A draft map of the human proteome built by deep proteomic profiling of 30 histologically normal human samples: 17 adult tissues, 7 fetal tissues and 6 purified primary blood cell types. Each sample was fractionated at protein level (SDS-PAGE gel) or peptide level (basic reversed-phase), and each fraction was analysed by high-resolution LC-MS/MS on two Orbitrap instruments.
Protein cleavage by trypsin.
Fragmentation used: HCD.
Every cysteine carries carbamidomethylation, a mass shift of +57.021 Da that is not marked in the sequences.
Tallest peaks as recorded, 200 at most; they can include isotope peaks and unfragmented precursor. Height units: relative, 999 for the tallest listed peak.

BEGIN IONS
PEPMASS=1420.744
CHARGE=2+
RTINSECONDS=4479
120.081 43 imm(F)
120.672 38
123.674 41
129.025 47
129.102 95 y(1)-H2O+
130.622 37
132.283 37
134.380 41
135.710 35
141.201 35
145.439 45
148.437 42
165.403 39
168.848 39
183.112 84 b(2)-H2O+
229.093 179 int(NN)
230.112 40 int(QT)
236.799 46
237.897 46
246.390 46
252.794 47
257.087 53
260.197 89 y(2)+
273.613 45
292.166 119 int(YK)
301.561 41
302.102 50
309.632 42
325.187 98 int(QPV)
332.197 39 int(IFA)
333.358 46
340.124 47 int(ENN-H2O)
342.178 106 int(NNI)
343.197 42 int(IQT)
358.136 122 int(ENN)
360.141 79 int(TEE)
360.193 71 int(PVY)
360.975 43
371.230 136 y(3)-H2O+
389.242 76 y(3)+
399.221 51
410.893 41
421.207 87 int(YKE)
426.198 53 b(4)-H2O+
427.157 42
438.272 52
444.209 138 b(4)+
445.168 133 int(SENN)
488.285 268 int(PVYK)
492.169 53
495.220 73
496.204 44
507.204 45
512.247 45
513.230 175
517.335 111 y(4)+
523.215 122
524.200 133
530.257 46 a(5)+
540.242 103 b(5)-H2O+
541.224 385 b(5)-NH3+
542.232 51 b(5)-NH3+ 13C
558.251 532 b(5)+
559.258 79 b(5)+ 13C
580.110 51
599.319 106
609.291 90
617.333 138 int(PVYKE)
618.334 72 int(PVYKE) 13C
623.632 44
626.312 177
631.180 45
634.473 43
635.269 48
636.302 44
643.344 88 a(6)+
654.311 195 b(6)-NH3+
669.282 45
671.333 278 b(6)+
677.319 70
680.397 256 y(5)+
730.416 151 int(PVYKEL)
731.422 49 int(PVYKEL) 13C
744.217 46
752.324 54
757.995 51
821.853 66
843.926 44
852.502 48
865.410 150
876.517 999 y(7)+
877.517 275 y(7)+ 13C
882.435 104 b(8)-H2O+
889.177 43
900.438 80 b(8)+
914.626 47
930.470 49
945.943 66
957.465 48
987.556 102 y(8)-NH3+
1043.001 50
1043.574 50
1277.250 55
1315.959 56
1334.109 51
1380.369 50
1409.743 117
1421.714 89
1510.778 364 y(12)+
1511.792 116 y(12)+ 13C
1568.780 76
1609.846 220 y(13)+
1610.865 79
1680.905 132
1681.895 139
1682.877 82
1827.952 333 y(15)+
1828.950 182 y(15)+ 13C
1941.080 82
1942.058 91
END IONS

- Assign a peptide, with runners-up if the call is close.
  LSENNIQTIFAVTEEFQPVYKELK
Estimated confidence: very strong
Other contenders: n/a